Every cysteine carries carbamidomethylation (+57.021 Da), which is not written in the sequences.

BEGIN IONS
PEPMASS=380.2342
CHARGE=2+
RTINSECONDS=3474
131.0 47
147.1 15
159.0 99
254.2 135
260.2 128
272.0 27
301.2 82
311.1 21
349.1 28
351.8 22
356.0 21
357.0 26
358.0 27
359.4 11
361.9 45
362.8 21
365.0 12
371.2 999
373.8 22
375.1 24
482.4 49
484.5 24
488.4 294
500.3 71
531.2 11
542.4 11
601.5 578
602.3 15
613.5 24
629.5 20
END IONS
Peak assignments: {"a2": 131.0, "y1": 147.1, "b2": 159.0, "b3-H2O": 254.2, "y2": 260.2, "b3": 272.0, "y5^2+": 301.2, "y6^2+": 351.8, "precursor-H2O^2+": 371.2, "y3": 375.1, "b5-H2O": 482.4, "y4": 488.4, "b5": 500.3, "y5": 601.5, "y5 13C": 602.3, "b6": 613.5}
Peptide call: GTLIDIK
Reliability: near certain
Other contenders: none close
Monoisotopic mass: 758.4538 Da
Mass error: +0.1 ppm
Share of listed intensity explained: 90%
Backbone bonds with an ion: 6 of 6
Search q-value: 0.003
Protein match: Dihydrolipoyllysine-residue acetyltransferase component of acetoin cleaving system (acoC, O31550)
Neutral mass: 758.454 Da
Order not fixed by the main ion series: none

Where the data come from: The sample originates from Bacillus subtilis subsp. subtilis str. 168. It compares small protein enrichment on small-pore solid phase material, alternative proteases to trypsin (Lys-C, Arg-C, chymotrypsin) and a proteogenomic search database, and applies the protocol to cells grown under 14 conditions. Recorded for this sample: strain: 168 trp+; material: cells; extract: trypsin digest; method: LTQ Orbitrap Elite, CID. The sample was digested using trypsin. Which fragmentation method? CID. Fragments were measured at unit resolution, so match them within 0.5 m/z.